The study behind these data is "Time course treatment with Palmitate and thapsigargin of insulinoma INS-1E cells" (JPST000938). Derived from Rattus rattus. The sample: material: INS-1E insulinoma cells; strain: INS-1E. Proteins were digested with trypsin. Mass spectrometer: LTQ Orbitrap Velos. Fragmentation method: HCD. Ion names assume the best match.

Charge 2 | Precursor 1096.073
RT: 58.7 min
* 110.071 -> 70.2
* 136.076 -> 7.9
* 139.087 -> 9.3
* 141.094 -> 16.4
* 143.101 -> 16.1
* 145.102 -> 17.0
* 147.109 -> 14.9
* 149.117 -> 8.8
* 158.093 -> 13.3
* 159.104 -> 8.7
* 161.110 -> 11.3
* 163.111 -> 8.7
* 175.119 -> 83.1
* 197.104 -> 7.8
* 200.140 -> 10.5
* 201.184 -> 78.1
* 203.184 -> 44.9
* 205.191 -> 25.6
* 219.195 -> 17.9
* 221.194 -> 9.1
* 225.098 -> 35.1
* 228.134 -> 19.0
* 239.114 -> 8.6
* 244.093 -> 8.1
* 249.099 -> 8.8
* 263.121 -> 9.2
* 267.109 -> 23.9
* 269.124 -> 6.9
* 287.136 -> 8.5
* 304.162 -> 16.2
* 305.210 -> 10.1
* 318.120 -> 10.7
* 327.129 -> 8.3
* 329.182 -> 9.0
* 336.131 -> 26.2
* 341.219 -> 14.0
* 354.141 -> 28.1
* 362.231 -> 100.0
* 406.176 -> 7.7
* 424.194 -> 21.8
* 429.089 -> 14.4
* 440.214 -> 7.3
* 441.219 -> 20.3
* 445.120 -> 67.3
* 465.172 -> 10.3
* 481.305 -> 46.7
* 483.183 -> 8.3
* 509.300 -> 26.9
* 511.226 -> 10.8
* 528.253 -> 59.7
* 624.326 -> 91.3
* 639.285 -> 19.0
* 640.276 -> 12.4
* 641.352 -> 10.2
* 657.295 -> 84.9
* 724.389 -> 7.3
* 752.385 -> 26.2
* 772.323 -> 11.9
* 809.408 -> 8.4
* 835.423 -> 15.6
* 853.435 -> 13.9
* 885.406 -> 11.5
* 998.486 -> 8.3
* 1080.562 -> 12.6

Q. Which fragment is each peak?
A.
110.071 immonium H
158.093 y1-NH3
175.119 y1
197.104 int(SH-CO)
200.140 int(IN-CO)
225.098 int(SH)
228.134 int(IN)
239.114 int(HE-CO)
244.093 int(DQ)
249.099 int(HE-H2O)
267.109 int(HE)
287.136 y2-NH3
304.162 y2
305.210 cleaved tag
329.182 int(TIN)
336.131 int(ESH-H2O)
341.219 int(INL)
354.141 int(ESH)
362.231 b1
424.194 y3-NH3
441.219 y3
481.305 a2
483.183 int(ESHE)
509.300 b2
511.226 y4-NH3
528.253 y4
624.326 b3
639.285 y5-H2O
657.295 y5
724.389 a4
752.385 b4
772.323 y6
835.423 b5-H2O
853.435 b5
885.406 y7
998.486 y8
1080.562 b7

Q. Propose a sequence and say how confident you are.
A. [iTRAQ8plex]-GFDQTINLILDESHER
Estimated confidence: 99%

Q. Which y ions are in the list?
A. y1, y2, y3, y4, y5, y6, y7 and y8.

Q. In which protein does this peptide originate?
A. U6 snRNA-associated Sm-like protein LSm8 (Lsm8, A6IE42, Rattus norvegicus), residues 29 to 44.

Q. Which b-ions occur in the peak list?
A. b1, b2, b3, b4, b5 and b7.

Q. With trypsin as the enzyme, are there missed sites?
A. The peptide contains none.